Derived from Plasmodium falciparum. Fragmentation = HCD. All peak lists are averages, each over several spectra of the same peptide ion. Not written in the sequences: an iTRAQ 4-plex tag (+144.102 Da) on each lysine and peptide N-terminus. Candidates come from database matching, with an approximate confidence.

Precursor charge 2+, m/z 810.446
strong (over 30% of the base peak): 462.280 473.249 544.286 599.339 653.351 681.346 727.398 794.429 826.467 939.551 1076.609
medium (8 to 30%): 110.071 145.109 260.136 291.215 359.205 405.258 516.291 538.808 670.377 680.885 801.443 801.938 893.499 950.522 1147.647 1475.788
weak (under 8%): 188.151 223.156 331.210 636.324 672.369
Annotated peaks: y1 +K at 291.22, y2 +N at 405.26, y3 +G at 462.28, y4 +H at 599.34, y5 +A at 670.38, y6 +G at 727.40, y7 +V at 826.47, y8 +I at 939.55, y9 +H at 1076.61, y9^2 at 538.81, y10 +A at 1147.65, y12^2 +VN at 680.89, b1 +D at 260.14, b2 +V at 359.21, b3 +N at 473.25, b4 +A at 544.29, b5 +H at 681.35, b6 +I at 794.43, b7 +V at 893.50, b8 +G at 950.52, y5-NH3 at 653.35, y12-NH3^2 at 672.37, a2 at 331.21, a4 at 516.29, precursor-H2O^2 at 801.44, precursor-NH3^2 at 801.94, imm(H) at 110.07, whole tag at 145.11
Putative peptide: DVNAHIVGAHGNK (confident, 99%)
Modifications: only the fixed ones
Elemental formula: C64[13C]6H114N22[15N]2O20
Backbone bonds with an ion: 12 of 12
Residues whose order the peaks leave open: none